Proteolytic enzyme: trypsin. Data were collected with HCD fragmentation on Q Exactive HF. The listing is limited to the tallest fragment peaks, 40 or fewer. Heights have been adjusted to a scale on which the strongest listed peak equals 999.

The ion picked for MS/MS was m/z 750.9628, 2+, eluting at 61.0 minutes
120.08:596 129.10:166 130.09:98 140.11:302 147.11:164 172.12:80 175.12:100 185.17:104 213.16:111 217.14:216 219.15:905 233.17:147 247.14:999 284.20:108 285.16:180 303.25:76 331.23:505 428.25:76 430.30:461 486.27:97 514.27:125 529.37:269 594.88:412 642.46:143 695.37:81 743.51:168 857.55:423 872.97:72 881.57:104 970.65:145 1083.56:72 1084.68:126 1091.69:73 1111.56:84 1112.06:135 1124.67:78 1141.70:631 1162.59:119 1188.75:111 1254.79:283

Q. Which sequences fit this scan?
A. {"VFIGNLNTLVVK(prop)K": 0.90}

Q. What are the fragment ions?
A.
- 147.11: y(1)
- 331.23: y(2)
- 430.30: y(3)
- 529.37: y(4)
- 642.46: y(5)
- 743.51: y(6)
- 857.55: y(7)
- 1084.68: y(9)
- 1141.70: y(10)
- 1254.79: y(11)
- 247.14: b(2)
- 129.10: y(1)-H2O
- 130.09: y(1)-NH3
- 1124.67: y(10)-NH3
- 514.27: b(5)-NH3
- 219.15: a(2)
- 185.17: LV-CO internal
- 213.16: LV internal
- 284.20: VK(prop) internal
- 285.16: IGN internal
- 428.25: NTLV internal
- 120.08: immonium F

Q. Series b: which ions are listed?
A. b2.